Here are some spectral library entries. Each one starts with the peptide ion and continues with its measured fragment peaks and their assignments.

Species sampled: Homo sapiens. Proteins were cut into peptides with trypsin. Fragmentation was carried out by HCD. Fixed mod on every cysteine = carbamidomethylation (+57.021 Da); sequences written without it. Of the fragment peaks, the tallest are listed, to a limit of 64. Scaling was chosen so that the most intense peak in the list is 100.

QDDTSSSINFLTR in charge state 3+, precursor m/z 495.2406
110.072 6
120.082 29 F immonium
129.067 4
129.103 22
130.087 4
136.076 9
147.114 8
173.129 8
175.120 18 y1
197.129 9
203.119 7
214.156 4
226.083 4 b2-18
226.119 5
234.125 7 int. NF-28
241.069 4
244.094 5 b2
259.141 5 y2-17
261.157 5
262.119 4 int. NF
276.168 21 y2
288.204 4
308.660 6
323.669 4
334.120 5
359.119 8 b3
373.202 4
373.714 8 y6-17^2+
375.205 5 int. INF
389.252 37 y3
409.233 7
415.148 4
477.246 7
484.170 6
489.280 4
489.612 4
509.276 4
511.181 4
512.165 10
522.271 3
523.289 5
529.191 6 b5-18
536.322 39 y4
558.300 4
563.179 4
576.314 4
598.214 4
599.200 4
616.222 6 b6-18
621.851 6
622.354 7
633.339 20 y5-17
650.197 4
650.365 100 y5
661.333 11
667.232 12
668.224 9
685.244 18
703.254 20 b7-18
721.422 5
746.425 12 y6-17
763.447 10 y6
793.422 4
884.485 5
Confidence: 99%

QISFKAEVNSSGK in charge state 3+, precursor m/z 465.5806
120.081 19 F immonium
129.066 23
129.102 100 y1-18
130.086 11 y1-17
142.122 6
147.113 10 y1
169.133 8
173.093 6 int. AE-28
183.113 6
186.124 9 y2-18
187.144 7
195.113 6
196.144 59
197.129 65
199.107 6
201.087 10 int. AE
202.081 6 int. NS
204.134 24 y2
207.113 28
214.155 23 a2
224.139 20 b2-18
225.123 6 b2-17
276.171 9 int. FK
291.166 21 y3
311.171 15 b3-18
312.152 5 b3-17
320.184 21
325.150 8
329.187 16
349.694 8
358.700 36
378.198 33 y4
412.235 6
416.229 7
429.248 8
430.244 7
434.240 9 int. SFKA
440.229 9
441.215 5
451.734 12 y9-17^2+
458.241 11 b4-18
459.576 32 prec-18^3+
460.246 35 y9^2+
474.230 6 y5-18
475.207 13
475.279 9
490.299 17
492.241 47 y5
563.282 9
568.782 5 y11-17^2+
577.296 26 y11^2+
586.335 9 b5-18
587.326 6
591.309 43 y6
619.342 11
640.348 9
658.357 7 b6-17
702.340 10 y7-18
716.392 19
720.351 29 y7
773.375 7 y8-18
787.396 11 b7-17
791.389 48 y8
919.481 8 y9
Confidence: 99%

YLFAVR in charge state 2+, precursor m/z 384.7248
110.072 2
119.049 3
120.081 7 F immonium
136.076 79 Y immonium
142.097 2
158.092 3 y1-17
175.119 17 y1
204.138 1
219.113 6 int. FA
233.166 1 int. LF-28
249.160 48 a2
257.161 7 y2-17
261.160 2 int. LF
274.187 4 y2
277.155 5 b2
318.183 1 int. FAV
328.198 3 y3-17
345.225 16 y3
414.248 3
475.268 5 y4-17
492.294 100 y4
518.311 1
524.245 1
605.379 21 y5
Confidence: 99%

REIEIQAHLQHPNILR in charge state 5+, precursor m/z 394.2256
110.072 38 H immonium
129.103 18
130.050 9
136.076 6
150.027 9
157.134 10
175.119 26 y1
186.124 20
197.129 20
199.181 14
201.124 18
209.104 12 int. AH
212.104 5 int. PN
215.140 13
225.124 5
227.103 9
242.151 11 int. IQ
258.158 17 a2
285.168 12
286.151 100 b2
288.204 11 y2
303.178 22
305.992 41
306.696 59 y5^2+
337.024 10
353.183 10
359.242 10
371.241 36 a3
375.233 14
376.554 10 y9^3+
381.226 10 b3-18
399.236 65 b3
401.289 5 y3
431.567 5
436.914 26
437.246 49
442.918 10 y11^3+
469.269 10
472.326 15
480.611 22 y12^3+
481.282 17
495.797 18 y8^2+
503.296 24
512.283 9
515.331 29 y4
517.624 36
528.279 33 b4
529.369 5
559.321 17
561.283 10
561.362 13
564.327 28 y9^2+
576.309 10
599.846 30 y10^2+
602.389 13
612.384 69 y5
655.358 10 y11-17^2+
655.869 10
664.380 10
673.399 32
749.441 19 y6
802.417 9
877.499 18 y7
990.581 16 y8
Confidence: 99%